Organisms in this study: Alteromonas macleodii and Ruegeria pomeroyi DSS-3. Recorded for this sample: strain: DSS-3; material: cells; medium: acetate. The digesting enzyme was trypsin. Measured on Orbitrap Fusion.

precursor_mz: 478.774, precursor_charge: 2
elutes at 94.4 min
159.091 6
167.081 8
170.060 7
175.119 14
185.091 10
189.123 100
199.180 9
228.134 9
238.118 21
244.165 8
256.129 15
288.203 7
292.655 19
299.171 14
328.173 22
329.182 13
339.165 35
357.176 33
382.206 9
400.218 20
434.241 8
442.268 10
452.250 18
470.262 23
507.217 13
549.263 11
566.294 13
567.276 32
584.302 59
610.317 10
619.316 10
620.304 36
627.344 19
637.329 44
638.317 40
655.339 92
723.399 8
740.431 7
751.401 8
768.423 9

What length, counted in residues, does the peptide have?
Number of residues: 10.

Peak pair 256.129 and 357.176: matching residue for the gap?
The separation is 101.047, consistent with threonine (T) at residue mass 101.048.

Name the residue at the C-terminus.
Glycine, symbol G.

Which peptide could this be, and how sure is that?
PSATLNAIIG
P(correct): 0.99
Not ruled out: none

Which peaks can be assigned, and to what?
b2-18 167.08, b2 185.09, y2 189.12, a3 228.13, b3-18 238.12, b3 256.13, internal-LNA 299.17, a4 329.18, b4-18 339.17, b4 357.18, internal-ATLN 400.22, a5 442.27, b5-18 452.25, b5 470.26, b6-18 566.29, b6-17 567.28, b6 584.30, a7 627.34, b7-18 637.33, b7-17 638.32, b7 655.34, a8 740.43, b8-17 751.40, b8 768.42

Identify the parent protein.
Isocitrate dehydrogenase [NADP] (icd, Q5LKR6, Ruegeria pomeroyi), residues 728 to 737.